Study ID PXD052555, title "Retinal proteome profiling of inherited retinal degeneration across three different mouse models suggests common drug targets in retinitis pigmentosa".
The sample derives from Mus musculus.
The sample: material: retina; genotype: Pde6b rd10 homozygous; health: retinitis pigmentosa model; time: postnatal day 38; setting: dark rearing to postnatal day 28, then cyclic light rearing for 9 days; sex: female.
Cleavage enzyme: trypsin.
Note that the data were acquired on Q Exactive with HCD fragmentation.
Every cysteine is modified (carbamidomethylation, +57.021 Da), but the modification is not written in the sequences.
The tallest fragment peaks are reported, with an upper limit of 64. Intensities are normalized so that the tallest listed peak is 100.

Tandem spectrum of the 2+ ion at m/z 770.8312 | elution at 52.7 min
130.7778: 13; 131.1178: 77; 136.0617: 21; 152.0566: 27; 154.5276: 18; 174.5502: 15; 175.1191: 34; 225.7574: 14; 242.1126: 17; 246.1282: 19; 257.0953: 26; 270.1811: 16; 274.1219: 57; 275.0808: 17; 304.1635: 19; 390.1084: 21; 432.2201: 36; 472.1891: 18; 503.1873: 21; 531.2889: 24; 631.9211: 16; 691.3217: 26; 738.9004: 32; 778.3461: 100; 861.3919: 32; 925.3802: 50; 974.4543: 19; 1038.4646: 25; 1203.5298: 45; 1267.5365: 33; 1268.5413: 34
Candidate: LCNDLM[Oxidation]SCVQER
Posterior probability: 99%
Other contenders: none close
Chemical formula: C59H101N19O23S3; Precursor mass error: -0.1 ppm; Intensity explained: 59%; Source protein: Protein kinase C and casein kinase substrate in neurons protein 1 (Pacsin1, Q61644); Position in protein: 35-46; Protein's organism: Mus musculus; Precursor neutral mass: 1539.648 Da
Assignments:
y6 778.35
b2 274.12
y7 925.38
y3 432.22
y1 175.12
y10 13C 1268.54
y10 1267.54
y7-CH4SO 861.39
y5 691.32
y8 1038.46
y4 531.29
internal CND 390.11
b4 503.19
a2 246.13
y2 304.16
internal CN 275.08